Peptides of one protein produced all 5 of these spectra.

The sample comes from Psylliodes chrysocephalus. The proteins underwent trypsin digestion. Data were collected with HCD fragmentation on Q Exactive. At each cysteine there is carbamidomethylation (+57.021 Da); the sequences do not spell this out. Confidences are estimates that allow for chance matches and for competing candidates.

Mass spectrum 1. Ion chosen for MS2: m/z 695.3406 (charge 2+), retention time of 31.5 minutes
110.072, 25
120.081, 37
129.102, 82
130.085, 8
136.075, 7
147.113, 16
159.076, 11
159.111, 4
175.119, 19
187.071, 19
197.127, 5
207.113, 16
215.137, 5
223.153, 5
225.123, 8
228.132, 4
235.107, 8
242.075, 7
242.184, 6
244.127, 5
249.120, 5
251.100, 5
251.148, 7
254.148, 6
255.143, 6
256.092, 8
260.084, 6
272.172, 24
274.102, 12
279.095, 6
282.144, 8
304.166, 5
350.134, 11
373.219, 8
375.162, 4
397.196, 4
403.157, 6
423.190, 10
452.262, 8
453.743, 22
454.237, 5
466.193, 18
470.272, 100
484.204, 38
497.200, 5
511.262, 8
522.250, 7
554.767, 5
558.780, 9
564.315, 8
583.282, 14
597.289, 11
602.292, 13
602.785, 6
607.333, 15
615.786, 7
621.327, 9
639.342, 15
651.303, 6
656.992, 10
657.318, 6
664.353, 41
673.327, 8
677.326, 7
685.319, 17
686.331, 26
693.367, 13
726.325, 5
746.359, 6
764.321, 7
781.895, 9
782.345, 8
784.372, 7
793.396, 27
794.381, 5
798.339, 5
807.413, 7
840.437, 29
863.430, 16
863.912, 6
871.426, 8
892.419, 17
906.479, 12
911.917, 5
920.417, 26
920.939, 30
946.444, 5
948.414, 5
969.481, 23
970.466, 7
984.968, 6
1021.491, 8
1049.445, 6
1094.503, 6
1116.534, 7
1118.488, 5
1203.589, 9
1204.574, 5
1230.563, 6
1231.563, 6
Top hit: (pyro)-QLGSDLEGHPTPR
How sure: 99%
Annotated peaks:
  175.12 y1
  272.17 y2
  373.22 y3
  470.27 y4
  607.33 y5
  664.35 y6
  793.40 y7
  906.48 y8
  453.74 y8 2+
  511.26 y9 2+
  554.77 y10 2+
  583.28 y11 2+
  225.12 b2
  282.14 b3
  484.20 b5
  597.29 b6
  726.33 b7
  920.42 b9
  255.14 y2-NH3
  452.26 y4-H2O
  207.11 b2-H2O
  466.19 b5-H2O
  197.13 a2
  254.15 a3
  892.42 a9
  686.33 p-H2O 2+
  159.08 int. EG-CO
  187.07 int. EG
  110.07 imm. H

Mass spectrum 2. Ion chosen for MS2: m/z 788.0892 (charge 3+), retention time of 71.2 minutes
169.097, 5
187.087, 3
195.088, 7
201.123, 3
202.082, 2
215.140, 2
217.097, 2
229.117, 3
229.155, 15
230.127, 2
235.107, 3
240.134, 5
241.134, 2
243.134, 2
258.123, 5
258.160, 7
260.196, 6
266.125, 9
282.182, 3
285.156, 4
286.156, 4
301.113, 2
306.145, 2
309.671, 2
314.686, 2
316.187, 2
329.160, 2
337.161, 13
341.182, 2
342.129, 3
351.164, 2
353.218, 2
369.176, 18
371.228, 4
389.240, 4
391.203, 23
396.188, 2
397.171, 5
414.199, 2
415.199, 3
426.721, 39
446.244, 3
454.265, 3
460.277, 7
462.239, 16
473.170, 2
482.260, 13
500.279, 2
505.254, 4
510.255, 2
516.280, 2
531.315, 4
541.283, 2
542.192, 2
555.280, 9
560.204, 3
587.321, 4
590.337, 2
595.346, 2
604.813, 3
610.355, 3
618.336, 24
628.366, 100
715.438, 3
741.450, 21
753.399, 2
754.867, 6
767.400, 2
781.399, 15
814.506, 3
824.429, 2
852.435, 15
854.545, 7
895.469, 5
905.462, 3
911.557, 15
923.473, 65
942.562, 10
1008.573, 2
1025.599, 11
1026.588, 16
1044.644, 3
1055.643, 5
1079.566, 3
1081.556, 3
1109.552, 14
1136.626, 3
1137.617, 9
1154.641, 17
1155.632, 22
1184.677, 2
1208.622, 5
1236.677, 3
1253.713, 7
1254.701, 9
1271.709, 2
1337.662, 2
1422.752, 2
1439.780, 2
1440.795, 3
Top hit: GHAAPALYAAWVENGLIPAAELK
How sure: 99%
Annotated peaks:
  260.20 y2
  389.24 y3
  460.28 y4
  531.32 y5
  628.37 y6
  314.69 y6 2+
  741.45 y7
  371.23 y7 2+
  911.56 y9
  1025.60 y10
  1154.64 y11
  1253.71 y12
  1439.78 y13
  195.09 b2
  266.13 b3
  337.16 b4
  505.25 b6
  618.34 b7
  309.67 b7 2+
  781.40 b8
  391.20 b8 2+
  852.44 b9
  426.72 b9 2+
  923.47 b10
  462.24 b10 2+
  1109.55 b11
  555.28 b11 2+
  1208.62 b12
  604.81 b12 2+
  1337.66 b13
  754.87 b15 2+
  610.36 y6-H2O
  1008.57 y10-NH3
  1136.63 y11-H2O
  1137.62 y11-NH3
  1236.68 y12-NH3
  1422.75 y13-NH3
  905.46 b10-H2O
  590.34 a7
  753.40 a8
  1081.56 a11
  169.10 int. AP
  201.12 int. VE-CO
  215.14 int. EL-CO
  229.12 int. VE
  230.13 int. AW-CO
  235.11 int. YA
  240.13 int. AAP
  243.13 int. EL
  258.12 int. AW
  258.16 int. WV-CO
  282.18 int. PAL
  285.16 int. NGL
  286.16 int. WV
  301.11 int. ENG
  306.15 int. YAA
  329.16 int. AAW
  353.22 int. APAL
  369.18 int. PAAE
  414.20 int. ENGL
  415.20 int. WVE
  482.26 int. PAAEL
  516.28 int. PALYA
  587.32 int. PALYAA
  1440.80 y13 isotope

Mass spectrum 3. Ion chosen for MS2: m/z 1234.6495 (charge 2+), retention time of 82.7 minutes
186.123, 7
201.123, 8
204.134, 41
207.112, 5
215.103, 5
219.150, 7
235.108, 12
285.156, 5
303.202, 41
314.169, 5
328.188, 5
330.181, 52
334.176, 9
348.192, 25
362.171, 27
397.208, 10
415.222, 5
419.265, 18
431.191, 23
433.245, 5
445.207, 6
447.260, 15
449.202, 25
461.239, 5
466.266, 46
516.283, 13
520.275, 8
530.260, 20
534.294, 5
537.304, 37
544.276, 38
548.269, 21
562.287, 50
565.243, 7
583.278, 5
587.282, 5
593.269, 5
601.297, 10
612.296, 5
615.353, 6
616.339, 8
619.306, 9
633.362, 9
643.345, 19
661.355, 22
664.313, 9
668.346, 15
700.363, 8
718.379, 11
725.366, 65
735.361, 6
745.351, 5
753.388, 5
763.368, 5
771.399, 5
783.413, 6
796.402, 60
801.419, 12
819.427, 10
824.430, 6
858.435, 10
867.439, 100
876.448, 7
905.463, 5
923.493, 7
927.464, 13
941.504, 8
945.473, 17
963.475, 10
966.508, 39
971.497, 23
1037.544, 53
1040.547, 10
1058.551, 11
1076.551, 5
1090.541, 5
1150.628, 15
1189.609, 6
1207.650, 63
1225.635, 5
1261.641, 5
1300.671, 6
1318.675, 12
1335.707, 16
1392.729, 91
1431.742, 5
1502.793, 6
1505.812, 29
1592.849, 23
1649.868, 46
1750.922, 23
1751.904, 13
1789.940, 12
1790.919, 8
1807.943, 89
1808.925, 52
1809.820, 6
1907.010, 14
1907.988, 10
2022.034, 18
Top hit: LSFVDVGTGSLGQGLAVAAGMAYVGK
How sure: 99%
Annotated peaks:
  204.13 y2
  303.20 y3
  466.27 y4
  537.30 y5
  668.35 y6
  725.37 y7
  796.40 y8
  867.44 y9
  966.51 y10
  1037.54 y11
  1150.63 y12
  1207.65 y13
  1335.71 y14
  1392.73 y15
  1505.81 y16
  1592.85 y17
  1649.87 y18
  1750.92 y19
  1807.94 y20
  1907.01 y21
  2022.03 y22
  201.12 b2
  348.19 b3
  447.26 b4
  562.29 b5
  661.36 b6
  718.38 b7
  819.43 b8
  876.45 b9
  963.48 b10
  1261.64 b13
  1318.68 b14
  1431.74 b15
  1502.79 b16
  186.12 y2-H2O
  520.28 y5-NH3
  1789.94 y20-H2O
  1790.92 y20-NH3
  330.18 b3-H2O
  544.28 b5-H2O
  643.35 b6-H2O
  700.36 b7-H2O
  801.42 b8-H2O
  858.44 b9-H2O
  945.47 b10-H2O
  1058.55 b11-H2O
  419.27 a4
  534.29 a5
  633.36 a6
  1225.64 p-H2O 2+
  207.11 int. SF-CO
  215.10 int. VD
  235.11 int. SF
  314.17 int. VDV
  334.18 int. SFV
  362.17 int. FVD
  449.20 int. SFVD
  461.24 int. FVDV

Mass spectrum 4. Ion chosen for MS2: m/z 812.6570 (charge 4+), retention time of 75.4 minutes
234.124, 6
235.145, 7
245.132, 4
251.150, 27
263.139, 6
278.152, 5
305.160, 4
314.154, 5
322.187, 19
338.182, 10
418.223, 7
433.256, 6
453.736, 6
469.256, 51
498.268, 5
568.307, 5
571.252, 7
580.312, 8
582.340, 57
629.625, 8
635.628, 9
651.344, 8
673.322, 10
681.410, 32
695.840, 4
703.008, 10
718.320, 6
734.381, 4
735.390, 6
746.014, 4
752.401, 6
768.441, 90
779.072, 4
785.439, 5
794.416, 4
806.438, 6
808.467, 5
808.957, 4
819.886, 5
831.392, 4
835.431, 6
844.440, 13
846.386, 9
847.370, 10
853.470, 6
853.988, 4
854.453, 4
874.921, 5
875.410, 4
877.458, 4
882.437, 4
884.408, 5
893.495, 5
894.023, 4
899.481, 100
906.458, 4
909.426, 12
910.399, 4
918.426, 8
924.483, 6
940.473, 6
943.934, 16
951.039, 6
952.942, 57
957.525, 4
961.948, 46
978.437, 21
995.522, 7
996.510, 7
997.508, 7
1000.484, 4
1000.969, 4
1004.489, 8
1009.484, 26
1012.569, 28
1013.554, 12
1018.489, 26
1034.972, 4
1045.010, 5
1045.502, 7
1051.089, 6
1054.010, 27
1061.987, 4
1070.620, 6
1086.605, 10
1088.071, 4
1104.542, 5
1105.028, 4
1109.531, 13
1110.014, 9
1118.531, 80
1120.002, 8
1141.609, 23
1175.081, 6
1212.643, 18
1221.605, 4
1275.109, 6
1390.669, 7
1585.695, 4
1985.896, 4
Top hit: IHSIEATTAANSGHPSSSSSIAEIMSVLFFR
How sure: 99%
Annotated peaks:
  322.19 y2
  469.26 y3
  582.34 y4
  681.41 y5
  768.44 y6
  899.48 y7
  1012.57 y8
  1141.61 y9
  1212.64 y10
  1045.50 y30 3+
  251.15 b2
  338.18 b3
  580.31 b5
  651.34 b6
  752.40 b7
  924.48 b9
  995.52 b10
  498.27 b10 2+
  1390.67 b14
  695.84 b14 2+
  831.39 b17 2+
  874.92 b18 2+
  918.43 b19 2+
  961.95 b20 2+
  1018.49 b21 2+
  1054.01 b22 2+
  703.01 b22 3+
  1118.53 b23 2+
  746.01 b23 3+
  1175.08 b24 2+
  305.16 y2-NH3
  433.26 b4-H2O
  734.38 b7-H2O
  835.43 b8-H2O
  418.22 b8-H2O 2+
  906.46 b9-H2O
  453.74 b9-H2O 2+
  909.43 b19-H2O 2+
  952.94 b20-H2O 2+
  1009.48 b21-H2O 2+
  1045.01 b22-H2O 2+
  1109.53 b23-H2O 2+
  1110.01 b23-NH3 2+
  1275.11 b26-H2O 2+
  245.13 int. IM

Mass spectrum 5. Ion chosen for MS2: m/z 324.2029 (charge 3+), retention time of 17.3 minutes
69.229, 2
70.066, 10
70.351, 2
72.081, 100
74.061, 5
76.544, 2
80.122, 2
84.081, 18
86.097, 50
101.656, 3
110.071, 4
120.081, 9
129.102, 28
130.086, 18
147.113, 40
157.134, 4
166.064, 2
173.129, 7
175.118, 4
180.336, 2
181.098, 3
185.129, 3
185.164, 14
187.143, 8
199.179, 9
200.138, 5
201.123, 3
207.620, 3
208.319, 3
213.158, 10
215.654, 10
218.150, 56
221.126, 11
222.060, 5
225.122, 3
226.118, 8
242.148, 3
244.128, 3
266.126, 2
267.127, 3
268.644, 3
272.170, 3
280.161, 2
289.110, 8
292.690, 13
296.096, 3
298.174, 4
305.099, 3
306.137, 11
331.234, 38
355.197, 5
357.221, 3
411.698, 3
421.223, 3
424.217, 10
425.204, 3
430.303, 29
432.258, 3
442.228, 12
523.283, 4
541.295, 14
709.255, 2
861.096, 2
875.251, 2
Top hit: DKPTVVIAK
How sure: 99%
Annotated peaks:
  147.11 y1
  74.06 y1 2+
  218.15 y2
  331.23 y3
  430.30 y4
  215.65 y4 2+
  244.13 b2
  442.23 b4
  541.30 b5
  129.10 y1-H2O
  130.09 y1-NH3
  200.14 y2-H2O
  201.12 y2-NH3
  226.12 b2-H2O
  424.22 b4-H2O
  425.20 b4-NH3
  523.28 b5-H2O
  157.13 int. IA-CO
  185.13 int. IA
  185.16 int. VI-CO
  213.16 int. VI
  298.17 int. PTV
  70.07 imm. P
  72.08 imm. V
  84.08 imm. K-NH3
  86.10 imm. L/I

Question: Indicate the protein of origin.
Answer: transketolase (PSYICH_LOCUS14143, A0A9P0DD90).

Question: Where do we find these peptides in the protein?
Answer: IHSIEATTAANSGHPSSSSSIAEIMSVLFFR (20-50), GHAAPALYAAWVENGLIPAAELK (72-94), QLGSDLEGHPTPR (98-110), LSFVDVGTGSLGQGLAVAAGMAYVGK (111-136), DKPTVVIAK (232-240).

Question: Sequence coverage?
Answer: The coverage comes to 102 of 621 residues, or 16%.